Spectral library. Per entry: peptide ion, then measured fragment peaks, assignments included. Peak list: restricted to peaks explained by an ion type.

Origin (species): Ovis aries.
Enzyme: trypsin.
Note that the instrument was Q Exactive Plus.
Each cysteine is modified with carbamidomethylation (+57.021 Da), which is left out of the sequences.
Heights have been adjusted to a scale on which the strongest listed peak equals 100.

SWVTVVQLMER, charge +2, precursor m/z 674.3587
[101.071, 4.9] = Q immonium
[104.053, 5.4] = M immonium
[159.091, 23.4] = W immonium
[173.128, 8.6] = internal-VT-CO
[175.119, 26.1] = y1+
[183.113, 4.9] = internal-VT-H2O
[201.123, 12.9] = internal-VT
[228.134, 8.6] = internal-VQ
[246.123, 66.4] = a2+
[274.118, 100.0] = b2+
[304.161, 6.4] = y2+
[355.177, 9.1] = b3-H2O+
[373.186, 8.4] = b3+
[418.177, 4.7] = y3-NH3+
[435.202, 9.1] = y3+
[456.221, 15.4] = b4-H2O+
[474.235, 4.1] = b4+
[548.285, 9.3] = y4+
[659.317, 6.4] = y5-NH3+
[775.412, 54.5] = y6+
[874.482, 29.5] = y7+
[975.528, 79.9] = y8+
[1074.596, 49.2] = y9+
Estimated confidence: 0.99

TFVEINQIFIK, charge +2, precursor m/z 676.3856
[101.071, 12.4] = Q immonium
[102.055, 5.2] = E immonium
[120.081, 55.4] = F immonium
[129.102, 17.9] = y1-H2O+
[130.087, 11.2] = y1-NH3+
[147.113, 19.5] = y1+
[201.124, 8.8] = internal-VE-CO
[215.138, 6.5] = internal-EI-CO
[219.149, 4.1] = internal-FV-CO
[221.128, 100.0] = a2+
[228.134, 4.1] = internal-IN
[229.117, 9.8] = internal-VE
[233.165, 4.4] = internal-IF-CO
[242.149, 3.0] = internal-QI
[243.109, 8.6] = internal-NQ
[243.134, 4.7] = internal-EI
[247.144, 3.2] = internal-FV
[249.123, 47.9] = b2+
[260.197, 8.4] = y2+
[261.158, 6.2] = internal-IF
[348.191, 5.7] = b3+
[356.193, 17.2] = internal-INQ
[407.266, 15.4] = y3+
[459.222, 3.1] = b4-H2O+
[477.234, 3.6] = b4+
[485.233, 7.3] = internal-EINQ
[503.262, 4.6] = internal-NQIF
[520.351, 6.1] = y4+
[762.451, 14.3] = y6+
[875.539, 13.6] = y7+
[1004.578, 14.0] = y8+
[1103.647, 9.9] = y9+
Estimated confidence: 0.99

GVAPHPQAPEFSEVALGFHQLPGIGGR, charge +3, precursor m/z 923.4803
[207.124, 17.7] = internal-PH-CO
[226.118, 20.3] = internal-PQ
[228.134, 8.9] = b3+
[235.119, 35.4] = internal-PH
[242.149, 31.4] = internal-QL
[289.162, 11.9] = y3+
[297.156, 13.8] = internal-PQA
[389.217, 14.5] = internal-ALGF
[434.252, 15.5] = a5+
[462.246, 21.6] = b5+
[467.764, 14.6] = y9++
[531.267, 8.0] = internal-PHPQA
[556.320, 100.0] = y6+
[669.405, 41.3] = y7+
[674.317, 7.7] = b13++
[758.390, 19.7] = b8+
[780.433, 8.6] = y8-NH3+
[797.465, 42.2] = y8+
[807.395, 11.0] = b16-NH3++
[934.521, 42.7] = y9+
[984.496, 12.4] = b10+
[1006.029, 13.0] = y19++
[1081.592, 21.5] = y10+
[1131.549, 10.8] = b11+
[1138.612, 67.8] = y11+
[1154.097, 17.3] = y22++
[1251.700, 29.8] = y12+
[1322.735, 35.1] = y13+
[1347.631, 24.1] = b13+
[1421.813, 12.0] = y14+
[1517.721, 12.4] = b15+
[1637.857, 10.4] = y16+
[1834.898, 10.0] = b18+
[2011.060, 16.4] = y19+
Estimated confidence: 0.99

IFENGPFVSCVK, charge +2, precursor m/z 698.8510
[102.055, 12.8] = E immonium
[120.081, 100.0] = F immonium
[129.102, 38.1] = y1-H2O+
[130.086, 19.3] = y1-NH3+
[147.113, 29.8] = y1+
[233.165, 39.1] = a2+
[246.181, 8.4] = y2+
[261.160, 15.6] = b2+
[390.201, 9.5] = b3+
[406.209, 9.1] = y3+
[493.243, 36.8] = y4+
[592.314, 12.6] = y5+
[836.430, 18.6] = y7+
[876.422, 11.2] = y8-NH3+
[893.455, 17.8] = y8+
[1007.496, 11.9] = y9+
[1119.523, 9.2] = y10-NH3+
[1136.539, 15.8] = y10+
Estimated confidence: 0.99